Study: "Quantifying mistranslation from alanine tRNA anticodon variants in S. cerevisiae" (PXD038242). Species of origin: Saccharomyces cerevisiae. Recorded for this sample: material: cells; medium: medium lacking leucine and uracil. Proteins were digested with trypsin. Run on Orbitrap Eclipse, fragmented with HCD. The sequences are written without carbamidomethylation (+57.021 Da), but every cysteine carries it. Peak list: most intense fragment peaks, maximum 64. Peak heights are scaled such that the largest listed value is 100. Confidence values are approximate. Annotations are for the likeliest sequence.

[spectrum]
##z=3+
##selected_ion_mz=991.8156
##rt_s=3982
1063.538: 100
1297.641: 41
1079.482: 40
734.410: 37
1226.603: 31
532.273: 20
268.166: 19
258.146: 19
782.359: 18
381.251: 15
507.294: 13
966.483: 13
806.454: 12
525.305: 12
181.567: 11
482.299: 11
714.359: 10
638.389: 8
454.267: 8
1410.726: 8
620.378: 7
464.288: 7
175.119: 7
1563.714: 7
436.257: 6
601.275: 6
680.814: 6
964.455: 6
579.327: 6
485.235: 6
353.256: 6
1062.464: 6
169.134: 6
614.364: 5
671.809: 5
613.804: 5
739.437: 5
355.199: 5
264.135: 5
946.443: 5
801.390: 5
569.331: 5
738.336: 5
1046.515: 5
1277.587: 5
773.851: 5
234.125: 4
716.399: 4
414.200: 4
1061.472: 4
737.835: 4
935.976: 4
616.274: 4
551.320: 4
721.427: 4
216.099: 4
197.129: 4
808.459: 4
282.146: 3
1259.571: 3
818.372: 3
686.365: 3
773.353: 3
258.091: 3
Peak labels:
175.119	y1
579.327	y5
806.454	y7
966.483	y8
1063.538	y9
532.273	y9++
1226.603	y10
613.804	y10++
1297.641	y11
1410.726	y12
601.275	b5
714.359	b6
801.390	b7
964.455	b8
1079.482	b9
1277.587	b11
1563.714	b14
782.359	b14++
1046.515	y9-NH3
946.443	b8-H2O
1061.472	b9-H2O
1062.464	b9-NH3
1259.571	b11-H2O
680.814	b12-H2O++
737.835	b13-H2O++
773.353	b14-H2O++
773.851	b14-NH3++
234.125	a2
686.365	a6
216.099	internal TN
258.091	internal PC
258.146	internal K(+42.01)S
414.200	internal PTTN
485.235	internal PTTNA
738.336	b13-H2O++ 13C
Matches:
1. NFTTHLSYDPTTNAIAYPCGK(+42.01)SAFVR: secure, 99%
Formula: C133H197N35O41S
Matched intensity: 65%
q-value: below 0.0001
From protein: Actin-interacting protein 1 (AIP1, P46680)
Taxon: Saccharomyces cerevisiae
Neutral mass: 2972.425 Da
Stretches of unproven order: N1-H5, P10-T11, T12-A14, G20-K21, S22-V25